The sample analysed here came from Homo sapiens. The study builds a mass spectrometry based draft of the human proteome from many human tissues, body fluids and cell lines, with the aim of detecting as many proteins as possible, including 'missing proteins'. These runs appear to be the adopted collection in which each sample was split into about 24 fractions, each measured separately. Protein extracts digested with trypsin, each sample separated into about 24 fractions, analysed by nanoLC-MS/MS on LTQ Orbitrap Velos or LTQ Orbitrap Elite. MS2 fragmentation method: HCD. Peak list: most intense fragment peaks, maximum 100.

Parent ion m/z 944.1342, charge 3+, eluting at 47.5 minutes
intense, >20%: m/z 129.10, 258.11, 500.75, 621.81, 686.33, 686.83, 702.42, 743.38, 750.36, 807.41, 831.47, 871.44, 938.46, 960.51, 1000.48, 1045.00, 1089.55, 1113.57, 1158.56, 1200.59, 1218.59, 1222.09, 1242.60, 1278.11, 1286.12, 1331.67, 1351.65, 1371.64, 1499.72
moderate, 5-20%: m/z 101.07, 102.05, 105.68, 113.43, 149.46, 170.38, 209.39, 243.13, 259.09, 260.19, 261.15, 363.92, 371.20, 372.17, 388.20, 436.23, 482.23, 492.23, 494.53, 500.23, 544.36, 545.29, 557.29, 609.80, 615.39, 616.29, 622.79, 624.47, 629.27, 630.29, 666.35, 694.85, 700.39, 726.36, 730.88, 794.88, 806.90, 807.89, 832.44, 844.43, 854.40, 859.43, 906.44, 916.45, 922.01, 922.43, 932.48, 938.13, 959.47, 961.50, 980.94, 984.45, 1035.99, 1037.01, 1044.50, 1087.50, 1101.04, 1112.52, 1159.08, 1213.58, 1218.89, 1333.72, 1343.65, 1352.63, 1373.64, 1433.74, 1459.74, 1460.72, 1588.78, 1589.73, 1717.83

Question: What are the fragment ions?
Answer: {"260.19": "y2", "544.36": "y4", "615.39": "y5", "702.42": "y6", "831.47": "y7", "960.51": "y8", "1089.55": "y9", "545.29": "y9^2", "1218.59": "y10", "609.80": "y10^2", "1331.67": "y11", "666.35": "y11^2", "1459.74": "y12", "1588.78": "y13", "794.88": "y13^2", "1717.83": "y14", "859.43": "y14^2", "1044.50": "y17^2", "1101.04": "y18^2", "1351.65": "y22^2", "388.20": "b3", "630.29": "b5", "743.38": "b6", "871.44": "b7", "436.23": "b7^2", "1000.48": "b8", "500.75": "b8^2", "1113.57": "b9", "557.29": "b9^2", "1242.60": "b10", "621.81": "b10^2", "1371.64": "b11", "686.33": "b11^2", "1499.72": "b12", "750.36": "b12^2", "806.90": "b13^2", "1222.09": "b20^2", "1286.12": "b21^2", "1200.59": "y10-H2O", "1035.99": "y17-NH3^2", "726.36": "b6-NH3", "492.23": "b8-NH3^2", "1213.58": "b20-NH3^2", "938.13": "precursor-H2O^3", "938.46": "precursor-NH3^3", "243.13": "internal-EL", "258.11": "internal-QE", "259.09": "internal-EE", "372.17": "internal-ELE", "101.07": "imm Q", "102.05": "imm E", "686.83": "b11^2 M+1", "1045.00": "y17^2 M+1"}

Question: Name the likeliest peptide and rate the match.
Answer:
* KMQQNIQELEEQLEEEESARQKL | firm

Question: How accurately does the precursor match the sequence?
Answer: That is an error of -0.2 ppm, since the calculated m/z is 944.1344.